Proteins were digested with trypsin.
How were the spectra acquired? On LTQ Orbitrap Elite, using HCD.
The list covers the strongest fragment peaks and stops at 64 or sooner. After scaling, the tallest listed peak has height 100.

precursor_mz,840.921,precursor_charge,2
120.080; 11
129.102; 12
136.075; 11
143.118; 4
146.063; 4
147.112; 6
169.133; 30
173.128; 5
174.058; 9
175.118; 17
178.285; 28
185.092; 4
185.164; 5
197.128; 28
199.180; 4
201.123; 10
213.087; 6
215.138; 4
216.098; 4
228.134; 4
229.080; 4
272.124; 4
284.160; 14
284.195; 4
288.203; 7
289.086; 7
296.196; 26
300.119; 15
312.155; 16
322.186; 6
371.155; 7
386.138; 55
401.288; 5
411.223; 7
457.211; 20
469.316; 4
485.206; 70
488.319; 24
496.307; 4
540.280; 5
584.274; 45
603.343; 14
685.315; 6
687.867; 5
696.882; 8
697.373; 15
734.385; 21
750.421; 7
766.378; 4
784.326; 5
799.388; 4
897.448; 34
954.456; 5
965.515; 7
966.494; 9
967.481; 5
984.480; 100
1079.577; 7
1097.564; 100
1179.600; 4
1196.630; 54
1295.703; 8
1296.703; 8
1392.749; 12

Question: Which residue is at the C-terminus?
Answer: Arginine (R)

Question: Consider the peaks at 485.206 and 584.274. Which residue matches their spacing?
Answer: The gap is 99.068, which matches valine (V), residue mass 99.068.

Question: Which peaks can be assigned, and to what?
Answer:
- 136.075: immonium Y
- 146.063: a1
- 169.133: int. PV-28
- 173.128: int. LS-28
- 174.058: b1
- 175.118: y1
- 185.092: int. DP-28
- 197.128: int. PV
- 201.123: int. LS
- 213.087: int. DP
- 288.203: y2
- 289.086: b2
- 296.196: int. PVV
- 312.155: int. DPV
- 386.138: b3
- 401.288: y3
- 411.223: int. DPVV
- 457.211: a4
- 485.206: b4
- 488.319: y4
- 540.280: y9-18^2+
- 584.274: b5
- 603.343: y5
- 696.882: y12^2+
- 734.385: y6
- 766.378: b7-18
- 897.448: y7
- 984.480: y8
- 1097.564: y9
- 1179.600: y10-17
- 1196.630: y10
- 1295.703: y11
- 1296.703: y11 isotope
- 1392.749: y12

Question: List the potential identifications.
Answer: (+42.01)-MDPVVLSYMDSLLR, almost certain, 99%

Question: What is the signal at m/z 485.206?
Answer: m/z 485.206 represents b4, namely the first 4 residues (MDPV), charge 1+.